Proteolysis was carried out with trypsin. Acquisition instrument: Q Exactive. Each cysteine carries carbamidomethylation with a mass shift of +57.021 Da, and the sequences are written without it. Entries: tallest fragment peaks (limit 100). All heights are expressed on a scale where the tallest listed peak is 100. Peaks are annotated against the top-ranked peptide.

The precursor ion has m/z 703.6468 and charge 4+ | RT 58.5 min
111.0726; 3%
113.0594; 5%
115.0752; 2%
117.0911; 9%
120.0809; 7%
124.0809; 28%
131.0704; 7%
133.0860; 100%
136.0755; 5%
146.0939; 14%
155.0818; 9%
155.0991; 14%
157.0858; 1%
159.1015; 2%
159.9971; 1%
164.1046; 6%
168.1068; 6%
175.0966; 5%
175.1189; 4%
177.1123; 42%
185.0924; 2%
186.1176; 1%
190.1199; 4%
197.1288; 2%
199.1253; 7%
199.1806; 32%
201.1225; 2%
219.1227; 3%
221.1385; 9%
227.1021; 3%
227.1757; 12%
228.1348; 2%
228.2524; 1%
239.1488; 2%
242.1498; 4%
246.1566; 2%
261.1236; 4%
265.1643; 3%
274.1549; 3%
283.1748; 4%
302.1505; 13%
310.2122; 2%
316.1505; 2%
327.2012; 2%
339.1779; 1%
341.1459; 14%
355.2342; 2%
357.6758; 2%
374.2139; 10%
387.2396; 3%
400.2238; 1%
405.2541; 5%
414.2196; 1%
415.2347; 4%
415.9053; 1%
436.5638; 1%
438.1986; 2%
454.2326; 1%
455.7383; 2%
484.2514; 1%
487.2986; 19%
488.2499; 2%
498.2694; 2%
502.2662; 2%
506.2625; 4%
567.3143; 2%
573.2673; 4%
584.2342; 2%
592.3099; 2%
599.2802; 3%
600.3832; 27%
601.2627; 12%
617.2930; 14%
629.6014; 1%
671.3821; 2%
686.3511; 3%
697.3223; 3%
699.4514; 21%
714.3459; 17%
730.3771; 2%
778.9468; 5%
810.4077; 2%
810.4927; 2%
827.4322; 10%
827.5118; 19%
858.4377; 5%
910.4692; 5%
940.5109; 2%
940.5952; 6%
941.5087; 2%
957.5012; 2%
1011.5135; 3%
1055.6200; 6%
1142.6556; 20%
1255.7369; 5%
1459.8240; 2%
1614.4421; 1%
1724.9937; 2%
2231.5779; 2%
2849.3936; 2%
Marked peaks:
175.1189 → y1
246.1566 → y2
374.2139 → y3
487.2986 → y4
600.3832 → y5
699.4514 → y6
827.5118 → y7
940.5952 → y8
1055.6200 → y9
1142.6556 → y10
1255.7369 → y11
1459.8240 → y13
778.9468 → y14(2+)
227.1757 → b2
567.3143 → b5
827.4322 → b7
940.5109 → b8
810.4077 → b7-17
199.1806 → a2
302.1505 → int(PGF)
316.1505 → int(LSD)
341.1459 → int(PEN)
355.2342 → int(IIQ)
415.2347 → int(PGFL)
438.1986 → int(PENP)
454.2326 → int(IPEN)
488.2499 → int(NPYI)
502.2662 → int(PGFLS)
601.2627 → int(PENPY)
617.2930 → int(PGFLSD)
714.3459 → int(PENPYI)
120.0809 → imm. F
136.0755 → imm. Y
941.5087 → b8 isotope
Top hit: IIPENPYILTTPGFLSDIQVIIQAR
Confidence in the match: 99%
PTMs: none; Molecular formula: C131H211N31O37; Theoretical neutral mass: 2810.5582 Da; Error: -0.0 ppm; Matched intensity: 44%; Precursor neutral mass: 2810.558 Da; Order not fixed by the main ion series: P3-N5, P6-Y7, L9-T11, G13-F14